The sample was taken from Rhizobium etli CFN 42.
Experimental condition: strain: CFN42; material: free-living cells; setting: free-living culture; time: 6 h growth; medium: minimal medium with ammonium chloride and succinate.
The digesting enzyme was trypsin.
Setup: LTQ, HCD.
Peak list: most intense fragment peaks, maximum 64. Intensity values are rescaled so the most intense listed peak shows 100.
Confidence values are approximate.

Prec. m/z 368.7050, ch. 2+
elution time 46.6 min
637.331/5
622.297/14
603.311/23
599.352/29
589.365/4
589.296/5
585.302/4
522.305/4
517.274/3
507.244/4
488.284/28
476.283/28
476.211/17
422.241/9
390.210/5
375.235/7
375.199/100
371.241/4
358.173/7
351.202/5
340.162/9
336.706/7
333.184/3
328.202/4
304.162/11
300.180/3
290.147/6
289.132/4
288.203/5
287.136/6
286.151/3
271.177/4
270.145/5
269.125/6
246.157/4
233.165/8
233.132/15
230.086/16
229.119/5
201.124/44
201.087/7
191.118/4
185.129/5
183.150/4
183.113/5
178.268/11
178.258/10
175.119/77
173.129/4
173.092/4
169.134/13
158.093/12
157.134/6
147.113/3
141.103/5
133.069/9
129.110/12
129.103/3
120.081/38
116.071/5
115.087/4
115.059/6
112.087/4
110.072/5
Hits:
* NSIAGFK - good
Molecular formula: C33H53N9O10; Calculated monoisotopic mass: 735.3915 Da; Bond coverage: 3 of 6; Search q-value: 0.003; Protein: Large ribosomal subunit protein uL5 (rplE, Q2K9K4); Protein's organism: Rhizobium etli; Measured neutral mass: 735.395 Da; Order not shown by the fragments: N1-I3, G5-F6
Peak labels: 147.113 [y(1)+ +K] | 351.202 [y(3)+ +GF] | 422.241 [y(4)+ +A] | 129.103 [y(1)-H2O+] | 120.081 [imm F]